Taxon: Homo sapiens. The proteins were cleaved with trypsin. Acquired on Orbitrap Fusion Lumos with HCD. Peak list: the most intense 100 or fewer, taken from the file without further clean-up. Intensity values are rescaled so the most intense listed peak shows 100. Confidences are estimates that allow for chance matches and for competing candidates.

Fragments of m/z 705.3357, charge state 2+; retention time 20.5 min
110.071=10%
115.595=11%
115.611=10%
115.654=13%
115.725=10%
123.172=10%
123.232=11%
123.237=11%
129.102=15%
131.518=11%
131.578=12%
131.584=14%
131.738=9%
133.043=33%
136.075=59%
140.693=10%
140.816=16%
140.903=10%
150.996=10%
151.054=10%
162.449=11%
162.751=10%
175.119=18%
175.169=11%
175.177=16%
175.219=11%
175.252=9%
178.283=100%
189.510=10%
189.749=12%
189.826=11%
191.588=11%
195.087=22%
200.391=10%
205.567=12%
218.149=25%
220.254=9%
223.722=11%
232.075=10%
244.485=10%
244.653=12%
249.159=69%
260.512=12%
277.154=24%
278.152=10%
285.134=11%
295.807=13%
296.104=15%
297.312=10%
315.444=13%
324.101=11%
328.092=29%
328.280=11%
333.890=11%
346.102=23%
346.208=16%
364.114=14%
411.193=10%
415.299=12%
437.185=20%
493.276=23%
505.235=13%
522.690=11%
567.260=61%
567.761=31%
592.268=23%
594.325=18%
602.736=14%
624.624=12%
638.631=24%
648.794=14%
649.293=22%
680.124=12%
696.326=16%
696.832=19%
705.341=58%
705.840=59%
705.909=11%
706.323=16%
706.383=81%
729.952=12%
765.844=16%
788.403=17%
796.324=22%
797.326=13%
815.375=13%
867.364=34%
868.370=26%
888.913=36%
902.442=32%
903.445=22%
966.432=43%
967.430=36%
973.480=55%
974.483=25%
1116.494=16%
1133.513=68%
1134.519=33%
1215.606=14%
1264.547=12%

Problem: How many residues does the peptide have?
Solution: 12 residues long.

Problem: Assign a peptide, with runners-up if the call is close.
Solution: {"LYC(+57.02)ANGHTFQAK": 0.99}

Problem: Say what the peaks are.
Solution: 110.071 is Imm-H, 129.102 is y1-H2O, 133.043 is Imm-C(cam), 136.075 is Imm-Y, 218.149 is y2, 249.159 is a2, 277.154 is b2, 346.208 is y3, 437.185 is b3, 493.276 is y4, 567.260 is y10++, 567.761 is y10++ iso1, 594.325 is y5, 648.794 is y11++, 696.326 is precursor-H2O++, 696.832 is precursor-H2O++ iso1, 788.403 is y7, 902.442 is y8, 903.445 is y8 iso1, 973.480 is y9, 974.483 is y9 iso1, 1116.494 is y10-NH3, 1133.513 is y10, 1134.519 is y10 iso1

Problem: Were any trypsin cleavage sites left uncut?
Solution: None.

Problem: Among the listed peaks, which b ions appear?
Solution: b2 and b3.

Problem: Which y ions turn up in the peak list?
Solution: y2, y3, y4, y5, y7, y8, y9, y10 and y11.

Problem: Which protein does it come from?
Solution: Protein kinase C iota type (PRKCI, P41743), residues 135 to 146.